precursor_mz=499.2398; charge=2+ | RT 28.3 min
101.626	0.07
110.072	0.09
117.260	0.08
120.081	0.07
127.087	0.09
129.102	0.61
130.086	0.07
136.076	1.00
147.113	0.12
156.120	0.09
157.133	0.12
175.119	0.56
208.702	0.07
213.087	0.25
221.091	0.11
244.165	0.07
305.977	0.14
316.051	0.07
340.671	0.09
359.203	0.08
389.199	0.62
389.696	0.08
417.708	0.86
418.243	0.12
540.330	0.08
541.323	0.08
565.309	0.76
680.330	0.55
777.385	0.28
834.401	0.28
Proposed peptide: YGPDFKDR - 0.99
Calculated mass: 996.4665 Da
Error: -1.4 ppm
Matched intensity: 73%
Bond coverage: 6 of 7
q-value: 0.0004
Organism: Homo sapiens
Measured neutral mass: 996.465 Da
Residues the ladder does not order: K6-D7
Matched peaks: 175.119 = y1, 418.243 = y3, 565.309 = y4, 680.330 = y5, 340.671 = y5++, 777.385 = y6, 389.199 = y6++, 834.401 = y7, 417.708 = y7++, 221.091 = b2, 213.087 = internal PD, 120.081 = imm F, 136.076 = imm Y

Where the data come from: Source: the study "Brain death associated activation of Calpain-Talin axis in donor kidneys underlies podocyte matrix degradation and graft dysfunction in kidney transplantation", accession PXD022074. Organism of origin: Homo sapiens. For digestion, trypsin was used. Acquisition was done on Q Exactive HF.